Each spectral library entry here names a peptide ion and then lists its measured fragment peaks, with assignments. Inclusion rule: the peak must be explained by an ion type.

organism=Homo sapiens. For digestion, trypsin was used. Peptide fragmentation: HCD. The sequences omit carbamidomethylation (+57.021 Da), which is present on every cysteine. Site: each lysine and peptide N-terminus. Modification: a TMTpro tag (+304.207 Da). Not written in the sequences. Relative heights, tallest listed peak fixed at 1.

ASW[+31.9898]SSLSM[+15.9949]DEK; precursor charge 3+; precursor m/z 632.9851
217.064 0.07 "int(SM[+15.9949]-18)"
235.075 0.23 "int(SM[+15.9949])"
263.069 0.10 "int(M[+15.9949]D)"
305.215 0.24 "cleaved tag"
348.257 0.06 "a1"
350.101 0.15 "int(SM[+15.9949]D)"
376.252 0.31 "b1"
451.320 0.98 "y1"
463.284 0.26 "b2"
562.353 0.23 "y2-18"
580.362 0.66 "y2"
653.357 0.10 "a3"
677.381 0.08 "y3-18"
681.353 0.53 "b3"
695.390 0.92 "y3"
740.392 0.16 "a4"
750.372 0.16 "b4-18"
768.384 0.44 "b4"
778.426 0.22 "y4-64"
827.422 0.32 "a5"
837.406 0.73 "b5-18"
855.417 1.00 "b5"
865.459 0.35 "y5-64"
929.458 0.17 "y5"
940.509 0.12 "a6"
950.491 0.09 "b6-18"
968.499 0.15 "b6"
1037.522 0.11 "b7-18"
1055.531 0.08 "b7"
Est. probability: 0.90

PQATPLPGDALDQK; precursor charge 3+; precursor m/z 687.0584
155.081 0.18 "int(PG)"
183.149 0.22 "int(PL-28)"
211.144 0.08 "int(PL)"
229.118 0.06 "int(LD)"
244.093 0.06 "int(DQ)"
270.108 0.92 "int(PGD)"
305.215 0.28 "cleaved tag"
341.145 0.53 "int(PGDA)"
451.321 0.69 "y1"
454.229 0.09 "int(PGDAL)"
502.332 0.07 "a2"
530.327 0.44 "b2"
562.352 0.27 "y2-17"
569.255 0.19 "int(PGDALD)"
574.318 0.16 "y8^2+"
574.820 0.18 "y8^2+ isotope"
579.379 0.48 "y2"
601.364 0.61 "b3"
674.415 0.09 "a4"
684.401 0.48 "b4-18"
694.406 0.69 "y3"
702.411 1.00 "b4"
799.465 0.06 "b5"
807.490 0.22 "y4"
878.527 0.08 "y5"
884.552 0.17 "a6"
912.547 0.55 "b6"
1032.565 0.14 "y7-18"
1147.626 0.16 "y8"
1148.632 0.20 "y8 isotope"
Est. probability: 0.99